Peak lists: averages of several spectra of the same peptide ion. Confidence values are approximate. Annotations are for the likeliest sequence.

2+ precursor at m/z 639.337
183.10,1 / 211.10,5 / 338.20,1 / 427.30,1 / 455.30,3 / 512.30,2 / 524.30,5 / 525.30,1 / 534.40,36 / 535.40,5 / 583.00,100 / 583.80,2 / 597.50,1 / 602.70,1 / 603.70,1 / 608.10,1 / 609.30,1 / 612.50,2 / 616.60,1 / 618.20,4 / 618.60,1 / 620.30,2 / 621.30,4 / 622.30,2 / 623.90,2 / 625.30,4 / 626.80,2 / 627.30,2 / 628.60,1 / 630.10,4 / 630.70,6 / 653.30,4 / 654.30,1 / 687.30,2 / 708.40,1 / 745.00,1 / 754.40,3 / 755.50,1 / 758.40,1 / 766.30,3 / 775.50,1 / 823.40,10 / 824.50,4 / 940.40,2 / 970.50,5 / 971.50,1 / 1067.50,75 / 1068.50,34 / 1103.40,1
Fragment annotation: 338.20 (y2 +YR), 524.30 (y3 +W), 653.30 (y4 +E), 766.30 (y5 +L), 823.40 (y6 +G), 970.50 (y7 +F), 1067.50 (y8 +P), 534.40 (y8^2+), 583.00 (y9^2+ +P), 211.10 (b2 +LP), 455.30 (b4 +PF), 512.30 (b5 +G), 625.30 (b6 +L), 754.40 (b7 +E), 525.30 (y3 iso1), 654.30 (y4 iso1), 755.50 (b7 iso1), 824.50 (y6 iso1), 971.50 (y7 iso1), 1068.50 (y8 iso1)
Likeliest peptide: LPPFGLEWYR
Reliability: 0.99
Modified residues: none
Formula: C64H88N14O14
Theoretical neutral mass: 1276.6604 Da
Intensity explained: 84%
Protein match: Uncharacterized mitochondrial carrier C19G12.05 (SPAC19G12.05, O13844)
Residues: 58-67

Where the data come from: Sample from Schizosaccharomyces pombe. Fragmentation by CID. Fragment masses are of low resolution, good to about 0.5 m/z.